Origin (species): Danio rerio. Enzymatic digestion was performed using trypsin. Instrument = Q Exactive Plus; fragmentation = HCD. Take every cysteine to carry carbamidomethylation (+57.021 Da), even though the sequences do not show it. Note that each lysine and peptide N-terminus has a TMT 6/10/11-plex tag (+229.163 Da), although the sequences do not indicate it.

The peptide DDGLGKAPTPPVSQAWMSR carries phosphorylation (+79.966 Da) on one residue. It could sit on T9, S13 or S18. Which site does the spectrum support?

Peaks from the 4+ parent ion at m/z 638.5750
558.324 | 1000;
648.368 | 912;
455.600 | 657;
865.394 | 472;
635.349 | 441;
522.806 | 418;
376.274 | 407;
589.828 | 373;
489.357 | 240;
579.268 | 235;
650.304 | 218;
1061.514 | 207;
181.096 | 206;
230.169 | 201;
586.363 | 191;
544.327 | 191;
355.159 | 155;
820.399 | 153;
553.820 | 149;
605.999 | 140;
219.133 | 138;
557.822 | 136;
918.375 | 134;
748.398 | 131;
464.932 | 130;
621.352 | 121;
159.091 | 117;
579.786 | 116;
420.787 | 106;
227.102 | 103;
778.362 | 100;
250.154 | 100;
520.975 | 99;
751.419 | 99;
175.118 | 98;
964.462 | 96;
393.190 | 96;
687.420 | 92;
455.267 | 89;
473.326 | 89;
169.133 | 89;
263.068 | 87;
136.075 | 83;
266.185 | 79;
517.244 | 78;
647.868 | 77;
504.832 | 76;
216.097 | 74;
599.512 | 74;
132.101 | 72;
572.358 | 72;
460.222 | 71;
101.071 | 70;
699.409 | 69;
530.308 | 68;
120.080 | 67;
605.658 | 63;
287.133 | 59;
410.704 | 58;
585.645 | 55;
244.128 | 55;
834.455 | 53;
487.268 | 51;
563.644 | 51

Position of the modification: T9. Written out: DDGLGKAPT[Phospho]PPVSQAWMSR. A fit to y10^2 at 579.786, y7 at 865.394 and y9 at 1061.514 is obtained with T9 and not with S13. ion(s): y4 at 579.268, y5 at 650.304 and y7 at 865.394 | fits: T9 | does not fit: S18.

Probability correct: 99%
Ion assignments: y1 (175.118), y3 (393.190), y4 (579.268), y5 (650.304), y6 (778.362), y7 (865.394), y8 (964.462), y9 (1061.514), y10^2 (579.786), b2 (460.222), b3 (517.244), b6^2 (522.806), b7^2 (558.324), b9-H3PO4^2 (648.368), internal SQA (287.133), immonium Q (101.071), immonium W (159.091), cleaved tag (230.169)